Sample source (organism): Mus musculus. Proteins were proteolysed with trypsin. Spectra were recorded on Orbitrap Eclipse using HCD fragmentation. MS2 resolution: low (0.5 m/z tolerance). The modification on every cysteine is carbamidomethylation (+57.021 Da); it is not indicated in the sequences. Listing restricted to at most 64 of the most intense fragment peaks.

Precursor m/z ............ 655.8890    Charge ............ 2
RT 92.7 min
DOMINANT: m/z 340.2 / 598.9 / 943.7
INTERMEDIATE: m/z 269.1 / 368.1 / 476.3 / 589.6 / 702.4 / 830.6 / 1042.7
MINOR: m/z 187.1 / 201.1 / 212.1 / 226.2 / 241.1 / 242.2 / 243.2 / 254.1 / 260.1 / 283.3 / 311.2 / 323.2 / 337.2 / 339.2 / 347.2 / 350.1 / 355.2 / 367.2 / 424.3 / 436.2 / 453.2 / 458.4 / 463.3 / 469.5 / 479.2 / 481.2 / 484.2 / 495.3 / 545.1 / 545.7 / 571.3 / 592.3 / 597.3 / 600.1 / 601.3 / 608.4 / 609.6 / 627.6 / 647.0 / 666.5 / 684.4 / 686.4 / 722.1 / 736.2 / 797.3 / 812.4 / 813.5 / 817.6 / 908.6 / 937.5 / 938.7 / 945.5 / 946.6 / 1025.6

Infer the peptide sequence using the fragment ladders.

The precursor at m/z 655.8890, charge 2+, has a neutral mass of 1309.763 Da.

y ladder as read from the C-terminus, with water plus a proton (19.018) as the base:
y2 260.1: +241.1 = a mass that would fit K/Q + L/I
y3 347.2: +87.1 = S
y4 476.3: +129.1 = E
y5 589.6: +113.3 = L/I
y6 702.4: +112.8 = L/I
y7 830.6: +128.2 = K/Q
y8 943.7: +113.1 = L/I
y9 1042.7: +99.0 = V
Difference between MH+ and the last y ion: 268.1 = a mass that would fit H + M

Series: b; read from: N-terminus; start: a proton (1.007):
b ion 212.1: +211.1 = a mass that would fit N + P
b ion 269.1: +57.0 = G
b ion 368.1: +99.0 = V
b ion 481.2: +113.1 = L/I

Result: [211.1]GVL(K/Q)LLES[241.1], incomplete where a mass is shown. L = Leu or Ile.

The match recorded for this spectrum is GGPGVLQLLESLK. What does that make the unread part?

211.1 Da is GGP, whose residues add up to 211.096.
241.1 Da is LK, whose residues add up to 241.179.
Peptide mass: 1309.761 Da (calculated).

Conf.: 99%
Matched peaks:
- b3, 212.1
- a4, 241.1
- y2-18, 242.2
- y2, 260.1
- b4, 269.1
- a5, 340.2
- y3, 347.2
- b5, 368.1
- y4-18, 458.4
- b6-18, 463.3
- y4, 476.3
- b6, 481.2
- y5, 589.6
- y11^2, 598.9
- y12^2, 627.6
- precursor-18^2, 647.0
- y6-18, 684.4
- y6, 702.4
- y7-18, 812.4
- y7-17, 813.5
- y7, 830.6
- y8, 943.7
- y9, 1042.7